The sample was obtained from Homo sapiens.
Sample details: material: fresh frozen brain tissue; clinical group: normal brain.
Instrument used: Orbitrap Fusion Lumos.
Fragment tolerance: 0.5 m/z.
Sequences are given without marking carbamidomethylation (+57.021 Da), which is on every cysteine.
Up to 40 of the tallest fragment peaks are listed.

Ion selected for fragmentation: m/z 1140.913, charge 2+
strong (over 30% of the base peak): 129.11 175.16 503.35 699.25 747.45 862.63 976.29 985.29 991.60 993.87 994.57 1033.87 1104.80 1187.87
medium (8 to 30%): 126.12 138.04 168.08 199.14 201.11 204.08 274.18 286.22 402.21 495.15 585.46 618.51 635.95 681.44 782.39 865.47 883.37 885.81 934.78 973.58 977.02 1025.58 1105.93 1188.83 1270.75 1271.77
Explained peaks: {"175.16": "y1 +R", "274.18": "y2 +V", "402.21": "y3 +K", "503.35": "y4 +T", "618.51": "y5 +D", "747.45": "y6 +E", "862.63": "y7 +D", "991.60": "y8 +E", "1104.80": "y9 +I", "973.58": "y8-H2O", "1187.87": "y10-H3PO4", "199.14": "b2-H3PO4", "286.22": "b3-H3PO4", "495.15": "b4-H2O", "1105.93": "y9 iso1", "1188.83": "y10-H3PO4 iso1"}
Ranked matches:
  ES(ph)SES(ph)TNTT(ph)IEDEDTKVR 10%
  ES(ph)SES(ph)T(ph)NTTIEDEDTKVR 10%
  ESS(ph)ES(ph)TNTT(ph)IEDEDTKVR 10%
  ESS(ph)ES(ph)T(ph)NTTIEDEDTKVR 10%
  none of these 60%
These differ only in where the modification sits.
Measured neutral mass: 2279.811 Da